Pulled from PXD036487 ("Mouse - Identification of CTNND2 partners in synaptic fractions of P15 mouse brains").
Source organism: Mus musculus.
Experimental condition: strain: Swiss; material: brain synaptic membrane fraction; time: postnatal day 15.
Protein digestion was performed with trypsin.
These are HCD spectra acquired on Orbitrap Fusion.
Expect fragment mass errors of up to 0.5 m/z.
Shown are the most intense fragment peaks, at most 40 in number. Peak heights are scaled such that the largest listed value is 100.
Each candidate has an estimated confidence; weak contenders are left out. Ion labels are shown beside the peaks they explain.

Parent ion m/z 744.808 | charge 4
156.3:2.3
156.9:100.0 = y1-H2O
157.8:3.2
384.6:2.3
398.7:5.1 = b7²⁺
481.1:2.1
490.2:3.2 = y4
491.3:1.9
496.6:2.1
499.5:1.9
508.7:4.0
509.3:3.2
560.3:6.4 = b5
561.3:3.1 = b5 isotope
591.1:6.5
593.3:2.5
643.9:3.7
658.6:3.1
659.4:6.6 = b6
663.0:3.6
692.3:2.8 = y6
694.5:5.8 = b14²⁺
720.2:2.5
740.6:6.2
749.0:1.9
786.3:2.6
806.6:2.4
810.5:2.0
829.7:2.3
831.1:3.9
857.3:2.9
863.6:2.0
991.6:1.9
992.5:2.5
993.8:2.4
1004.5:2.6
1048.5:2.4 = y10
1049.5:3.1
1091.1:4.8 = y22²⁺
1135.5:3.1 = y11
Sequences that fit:
1) NRSSDVHSSGSSDAHMDASGPSDSDMPSR (90%)
PTMs: none
Matched intensity: 63%
Cleavages seen: 8 of 28
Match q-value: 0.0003
Neutral mass: 2975.203 Da
Stretches of unproven order: N1-D5, S8-A14, H15-A18, G20-D23, S24-D25, M26-R29